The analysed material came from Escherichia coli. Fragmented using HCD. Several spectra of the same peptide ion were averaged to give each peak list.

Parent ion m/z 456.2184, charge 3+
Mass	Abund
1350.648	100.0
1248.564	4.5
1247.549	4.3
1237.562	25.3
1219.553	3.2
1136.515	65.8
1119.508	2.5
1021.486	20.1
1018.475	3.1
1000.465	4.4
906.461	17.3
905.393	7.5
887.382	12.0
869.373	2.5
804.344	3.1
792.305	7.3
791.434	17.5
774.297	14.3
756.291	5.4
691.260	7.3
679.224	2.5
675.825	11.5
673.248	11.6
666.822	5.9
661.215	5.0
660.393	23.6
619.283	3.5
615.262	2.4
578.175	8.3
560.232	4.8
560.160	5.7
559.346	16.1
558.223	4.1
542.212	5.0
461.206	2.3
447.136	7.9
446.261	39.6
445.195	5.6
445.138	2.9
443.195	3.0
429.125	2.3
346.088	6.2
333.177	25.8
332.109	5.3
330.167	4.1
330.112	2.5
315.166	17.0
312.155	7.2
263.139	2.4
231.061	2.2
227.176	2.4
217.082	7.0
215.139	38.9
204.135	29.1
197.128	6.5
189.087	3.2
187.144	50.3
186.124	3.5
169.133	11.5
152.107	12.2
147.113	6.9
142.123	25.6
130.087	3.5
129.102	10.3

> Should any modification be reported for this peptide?
Yes, the following: oxidation on M6.

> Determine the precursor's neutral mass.
1365.633 Da, where the mass equals 3 times (m/z − 1.00728).

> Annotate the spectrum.
y1 147.11
y2 204.14
y3 333.18
y4 446.26
y5 559.35
y6 660.39
b2 215.14
b3 330.17
b4 445.20
y1-H2O 129.10
y1-NH3 130.09
y2-H2O 186.12
y3-H2O 315.17
b2-H2O 197.13
b3-H2O 312.16
b5-H2O 542.21
a2 187.14
internal TDD 332.11
internal DDD 346.09
internal TDDD 447.14

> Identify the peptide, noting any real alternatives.
LTDDDM(ox)TIIEGK, secure, 99%

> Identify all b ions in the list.
b2, b3 and b4.

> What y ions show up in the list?
y1, y2, y3, y4, y5 and y6.

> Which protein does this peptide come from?
UPF0337 protein YjbJ (yjbJ, P68206), residues 24 to 35.